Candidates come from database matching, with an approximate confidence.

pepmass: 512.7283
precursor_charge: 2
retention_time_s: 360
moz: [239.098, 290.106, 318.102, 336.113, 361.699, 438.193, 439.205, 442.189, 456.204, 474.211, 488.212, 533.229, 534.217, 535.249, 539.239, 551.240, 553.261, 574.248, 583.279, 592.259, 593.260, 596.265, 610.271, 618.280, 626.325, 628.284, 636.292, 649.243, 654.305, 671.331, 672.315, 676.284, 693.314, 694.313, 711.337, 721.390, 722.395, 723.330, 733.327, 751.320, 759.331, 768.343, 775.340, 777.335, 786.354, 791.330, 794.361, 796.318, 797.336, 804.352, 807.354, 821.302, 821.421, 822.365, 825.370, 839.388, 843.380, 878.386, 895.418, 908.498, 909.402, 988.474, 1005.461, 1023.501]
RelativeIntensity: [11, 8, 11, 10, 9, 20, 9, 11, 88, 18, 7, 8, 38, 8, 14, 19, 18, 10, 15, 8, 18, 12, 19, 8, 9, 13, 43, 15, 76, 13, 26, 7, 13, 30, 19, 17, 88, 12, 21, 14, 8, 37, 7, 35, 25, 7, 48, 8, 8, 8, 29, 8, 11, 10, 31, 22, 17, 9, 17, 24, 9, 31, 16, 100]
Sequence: ETKDPTNGY - near certain, 99%
Mass error: -8.6 ppm; Explained intensity: 41%; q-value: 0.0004; From protein: Kin of IRRE-like protein 2 (KIRREL2, Q6UWL6); Organism: Homo sapiens; Order not shown by the fragments: K3-D4, P5-T6
Assigned peaks: 239.098 = y2, 336.113 = y3-NH3, 439.205 = y8-H2O++, 456.204 = b4-H2O, 474.211 = b4, 533.229 = y5-H2O, 534.217 = y5-NH3, 551.240 = y5, 553.261 = b5-H2O, 649.243 = y6-NH3, 654.305 = b6-H2O, 672.315 = b6, 768.343 = b7-H2O, 777.335 = y7-NH3, 786.354 = b7, 794.361 = y7, 825.370 = b8-H2O, 843.380 = b8, 878.386 = y8-NH3, 895.418 = y8

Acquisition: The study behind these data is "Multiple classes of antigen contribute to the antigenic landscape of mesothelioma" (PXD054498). Organism: Homo sapiens. Recorded for this sample: material: pleural effusion cells; clinical group: epithelioid malignant pleural mesothelioma; extract: HLA class I peptides (W6/32 immunoprecipitation). The peptides were analyzed without enzymatic digestion. The peptides were measured on Bruker Daltonics timsTOF series.